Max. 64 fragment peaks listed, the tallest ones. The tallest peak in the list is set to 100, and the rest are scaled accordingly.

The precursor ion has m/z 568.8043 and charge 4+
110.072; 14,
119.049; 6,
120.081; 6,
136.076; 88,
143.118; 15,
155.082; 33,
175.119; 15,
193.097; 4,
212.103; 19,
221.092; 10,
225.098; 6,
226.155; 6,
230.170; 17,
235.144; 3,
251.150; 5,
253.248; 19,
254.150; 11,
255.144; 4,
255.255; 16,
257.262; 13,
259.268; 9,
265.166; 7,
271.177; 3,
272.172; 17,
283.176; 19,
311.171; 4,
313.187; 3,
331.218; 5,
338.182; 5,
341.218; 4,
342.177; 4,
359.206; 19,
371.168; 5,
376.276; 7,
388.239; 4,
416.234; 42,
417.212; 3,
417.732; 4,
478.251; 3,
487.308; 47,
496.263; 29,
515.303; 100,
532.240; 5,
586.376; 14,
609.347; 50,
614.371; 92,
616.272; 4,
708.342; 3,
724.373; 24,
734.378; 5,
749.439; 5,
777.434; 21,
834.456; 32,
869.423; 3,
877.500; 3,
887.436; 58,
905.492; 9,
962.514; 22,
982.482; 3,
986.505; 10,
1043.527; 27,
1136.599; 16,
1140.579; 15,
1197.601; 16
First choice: (+229.16)-EGVVYGAGIGPGVYDIHSPR (0.99)
Formula: C100[13C]4H159N26[15N]O30 | Calculated monoisotopic mass: 2271.1851 Da | Share of listed intensity explained: 83% | Bond coverage: 17 of 19 | Source protein: 5-methyltetrahydropteroyltriglutamate--homocysteine S-methyltransferase (KIW84_032937, A0A068LJH6) | Taxon: Pisum sativum | Residues the ladder does not order: E1-G2, H17-S18
Fragment annotation:
175.119 → y1
272.172 → y2
496.263 → y4
609.347 → y5
724.373 → y6
887.436 → y7
986.505 → y8
1043.527 → y9
1140.579 → y10
1197.601 → y11
416.234 → b2
515.303 → b3
614.371 → b4
777.434 → b5
834.456 → b6
905.492 → b7
962.514 → b8
255.144 → y2-NH3
342.177 → y3-NH3
478.251 → y4-H2O
869.423 → y7-H2O
331.218 → a1
388.239 → a2
487.308 → a3
586.376 → a4
749.439 → a5
877.500 → a7
1136.599 → parent^2
155.082 → int. GP
193.097 → int. YG-CO
212.103 → int. GPG
221.092 → int. YG
225.098 → int. HS
251.150 → int. IH
254.150 → int. PGV
311.171 → int. GPGV
338.182 → int. IHS
417.212 → int. PGVY
532.240 → int. PGVYD
110.072 → imm H
136.076 → imm Y
230.170 → tag ion

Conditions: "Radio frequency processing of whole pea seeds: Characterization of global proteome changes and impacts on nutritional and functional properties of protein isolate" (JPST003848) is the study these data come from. Material from Lathyrus oleraceus subsp. oleraceus was analysed. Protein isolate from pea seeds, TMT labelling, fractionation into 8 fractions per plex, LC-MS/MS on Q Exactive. Sample details: material: seed protein isolate. Digestion was done with trypsin. Which instrument? Q Exactive.